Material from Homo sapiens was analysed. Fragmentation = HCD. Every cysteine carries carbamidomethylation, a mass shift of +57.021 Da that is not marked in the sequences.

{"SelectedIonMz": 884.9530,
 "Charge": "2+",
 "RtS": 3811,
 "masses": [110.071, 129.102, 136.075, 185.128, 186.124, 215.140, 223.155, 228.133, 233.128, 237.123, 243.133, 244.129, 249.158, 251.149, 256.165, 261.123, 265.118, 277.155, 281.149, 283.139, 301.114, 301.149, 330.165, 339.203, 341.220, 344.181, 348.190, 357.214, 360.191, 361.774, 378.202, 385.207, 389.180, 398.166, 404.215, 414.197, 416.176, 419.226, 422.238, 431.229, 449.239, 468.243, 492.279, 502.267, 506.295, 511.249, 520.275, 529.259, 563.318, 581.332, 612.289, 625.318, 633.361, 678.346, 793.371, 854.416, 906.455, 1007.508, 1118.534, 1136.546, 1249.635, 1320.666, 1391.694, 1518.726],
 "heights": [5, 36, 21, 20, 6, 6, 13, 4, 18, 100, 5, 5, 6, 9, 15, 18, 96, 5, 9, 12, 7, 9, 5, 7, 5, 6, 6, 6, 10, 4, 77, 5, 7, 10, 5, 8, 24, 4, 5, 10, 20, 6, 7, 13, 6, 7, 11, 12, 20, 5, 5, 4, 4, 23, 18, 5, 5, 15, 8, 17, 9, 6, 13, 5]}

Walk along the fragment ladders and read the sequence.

Precursor m/z 884.9530, charge 2+, neutral mass 1767.891 Da.

y series from the C-terminal end, starting value H2O + H+ (19.018):
y2 281.149: +262.131 = a gap that fits V + Y (order open)
y4 506.295: +225.146 = a gap that fits K + P (order open)
y5 563.318: +57.023 = G
y6 678.346: +115.028 = a mass that would fit D
y7 793.371: +115.025 = D
y8 906.455: +113.084 = L/I
y9 1007.508: +101.053 = T
y10 1136.546: +129.038 = E
y11 1249.635: +113.089 = L/I
y12 1320.666: +71.031 = A
From the end of the y ladder to the whole peptide (MH+): 448.23 = a gap, not read here

b series from the N-terminal end, starting value H+ (1.007):
b2 265.118: +264.111 = a gap that fits T + Y (order open)
b3 378.202: +113.084 = L/I
b4 449.239: +71.037 = A
b5 520.275: +71.036 = A
b6 633.361: +113.086 = L/I
b(n) 1391.694: +758.333 = a gap, not read here
Gap from the last b ion to MH+ - H2O: 359.19 = a gap, not read here

From b 1391.694, y 506.295 and the neutral mass: 128.08 = K
From b 1391.694, y 281.149 and the neutral mass: 97.06 = P

Reading, N- to C-terminus: (264.111 Da)LAALETLD(115.028 Da)GKP(262.131 Da) (unresolved stretches are given as masses). I and L are not distinguished.

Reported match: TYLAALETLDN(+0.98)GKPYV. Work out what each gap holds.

Gap 264.111 -> TY (264.111)
Gap 115.028 -> N(+0.98) (115.027)
Gap 262.131 -> YV (262.132)
Its calculated mass is 1767.893 Da, and the precursor gives 1767.891.

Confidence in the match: 99%
Annotation: 136.075 imm. Y; 185.128 internal-LA; 186.124 internal-GK; 215.140 internal-TL; 233.128 internal-PY-28; 237.123 a2; 243.133 internal-LE; 249.158 internal-YL-28; 256.165 internal-LAA; 261.123 internal-PY; 265.118 b2; 277.155 internal-YL; 281.149 y2; 301.149 internal-N(+0.98)GK; 330.165 internal-TLD; 344.181 internal-LET; 348.190 internal-YLA; 360.191 b3-18; 378.202 b3; 385.207 internal-AALE; 416.176 internal-DN(+0.98)GK; 419.226 internal-YLAA; 431.229 b4-18; 449.239 b4; 492.279 a5; 502.267 b5-18; 506.295 y4; 520.275 b5; 563.318 y5; 625.318 y11^2; 633.361 b6; 678.346 y6; 793.371 y7; 906.455 y8; 1007.508 y9; 1118.534 y10-18; 1136.546 y10; 1249.635 y11; 1320.666 y12; 1391.694 b13